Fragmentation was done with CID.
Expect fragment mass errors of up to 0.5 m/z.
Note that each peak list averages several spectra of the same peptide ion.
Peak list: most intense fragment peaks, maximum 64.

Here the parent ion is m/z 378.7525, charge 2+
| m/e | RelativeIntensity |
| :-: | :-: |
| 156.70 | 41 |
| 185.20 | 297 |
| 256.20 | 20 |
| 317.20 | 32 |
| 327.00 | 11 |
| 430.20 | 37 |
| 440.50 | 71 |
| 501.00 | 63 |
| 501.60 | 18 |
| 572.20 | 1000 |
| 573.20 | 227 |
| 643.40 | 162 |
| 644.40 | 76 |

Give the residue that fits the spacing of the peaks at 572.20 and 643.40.
The peaks are 71.20 apart, matching alanine (A) with residue mass 71.04.

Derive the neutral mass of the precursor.
Result 755.490 Da; calc: (m/z − 1.00728) × 2.

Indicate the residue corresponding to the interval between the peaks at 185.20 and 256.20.
The peaks are 71.00 apart, matching alanine (A) with residue mass 71.04.

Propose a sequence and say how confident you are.
IAAAIGLK (99%)

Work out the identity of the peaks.
572.20 y6, 185.20 b2, 573.20 y6 iso1, 643.40 y7, 644.40 y7 iso1, 440.50 b5, 430.20 y4, 317.20 y3, 256.20 b3

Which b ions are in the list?
b2, b3 and b5.

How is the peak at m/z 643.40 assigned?
m/z 643.40 = y7; the last 7 residues (AAAIGLK), charge 1+.

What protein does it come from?
Acetaldehyde dehydrogenase (acetylating) EutE (eutE, P77445), residues 333 to 340; it is shared, with other genes numbering 1.